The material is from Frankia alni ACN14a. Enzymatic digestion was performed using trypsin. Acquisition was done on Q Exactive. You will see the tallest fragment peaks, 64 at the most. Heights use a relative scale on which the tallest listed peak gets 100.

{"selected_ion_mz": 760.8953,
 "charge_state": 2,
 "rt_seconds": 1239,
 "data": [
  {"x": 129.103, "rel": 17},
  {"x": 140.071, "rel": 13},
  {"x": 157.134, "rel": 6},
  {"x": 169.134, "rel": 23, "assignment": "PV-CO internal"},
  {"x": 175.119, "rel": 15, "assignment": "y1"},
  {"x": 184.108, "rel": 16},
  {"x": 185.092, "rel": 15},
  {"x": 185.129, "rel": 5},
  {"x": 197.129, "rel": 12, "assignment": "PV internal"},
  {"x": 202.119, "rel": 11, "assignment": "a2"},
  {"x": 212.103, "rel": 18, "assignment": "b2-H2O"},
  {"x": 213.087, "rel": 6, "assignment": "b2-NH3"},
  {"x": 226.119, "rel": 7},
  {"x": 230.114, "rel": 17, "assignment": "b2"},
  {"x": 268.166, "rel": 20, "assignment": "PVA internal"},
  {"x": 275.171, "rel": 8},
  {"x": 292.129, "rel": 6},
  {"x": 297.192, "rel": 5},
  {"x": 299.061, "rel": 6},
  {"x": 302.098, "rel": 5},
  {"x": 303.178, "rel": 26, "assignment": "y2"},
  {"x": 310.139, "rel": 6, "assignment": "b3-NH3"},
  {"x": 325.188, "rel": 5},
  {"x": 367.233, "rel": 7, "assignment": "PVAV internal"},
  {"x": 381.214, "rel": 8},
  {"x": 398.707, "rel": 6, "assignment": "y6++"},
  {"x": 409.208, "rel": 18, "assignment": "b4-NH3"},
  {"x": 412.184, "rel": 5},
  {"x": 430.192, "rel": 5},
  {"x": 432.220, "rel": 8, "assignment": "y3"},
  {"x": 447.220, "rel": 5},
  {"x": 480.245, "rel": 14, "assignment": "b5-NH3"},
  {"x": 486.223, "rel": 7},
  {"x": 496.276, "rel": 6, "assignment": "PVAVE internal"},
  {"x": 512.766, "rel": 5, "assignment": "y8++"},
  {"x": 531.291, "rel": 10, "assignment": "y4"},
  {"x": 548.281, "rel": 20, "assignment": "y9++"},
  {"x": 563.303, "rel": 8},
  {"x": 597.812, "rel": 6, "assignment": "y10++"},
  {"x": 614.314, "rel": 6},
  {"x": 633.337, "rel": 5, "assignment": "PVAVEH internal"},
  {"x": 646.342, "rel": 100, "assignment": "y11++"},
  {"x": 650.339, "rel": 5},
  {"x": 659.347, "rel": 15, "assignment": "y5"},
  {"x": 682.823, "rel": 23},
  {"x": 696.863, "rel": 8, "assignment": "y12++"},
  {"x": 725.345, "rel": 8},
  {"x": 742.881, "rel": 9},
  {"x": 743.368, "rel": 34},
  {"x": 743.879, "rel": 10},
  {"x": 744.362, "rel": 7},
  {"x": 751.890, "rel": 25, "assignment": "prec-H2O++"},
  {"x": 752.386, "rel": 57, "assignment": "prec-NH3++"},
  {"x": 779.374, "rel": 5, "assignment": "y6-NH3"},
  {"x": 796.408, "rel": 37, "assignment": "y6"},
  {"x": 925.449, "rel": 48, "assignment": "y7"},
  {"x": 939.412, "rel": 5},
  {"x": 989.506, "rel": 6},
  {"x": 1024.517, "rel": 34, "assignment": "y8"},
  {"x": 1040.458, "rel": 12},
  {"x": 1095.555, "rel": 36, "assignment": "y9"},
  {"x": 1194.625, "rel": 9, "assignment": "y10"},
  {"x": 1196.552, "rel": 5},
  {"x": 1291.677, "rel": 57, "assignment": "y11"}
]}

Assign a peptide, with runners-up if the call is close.
* QTPVAVEHQVEQR | high

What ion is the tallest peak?
At m/z 646.342: y11++, corresponding to the last 11 residues (PVAVEHQVEQR), charge 2+.

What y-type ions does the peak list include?
y1, y2, y3, y4, y5, y6, y7, y8, y9, y10, y11 and y12.

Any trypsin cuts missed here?
No missed sites.

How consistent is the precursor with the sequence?
The deviation from the calculated m/z of 760.8944 is +1.1 ppm.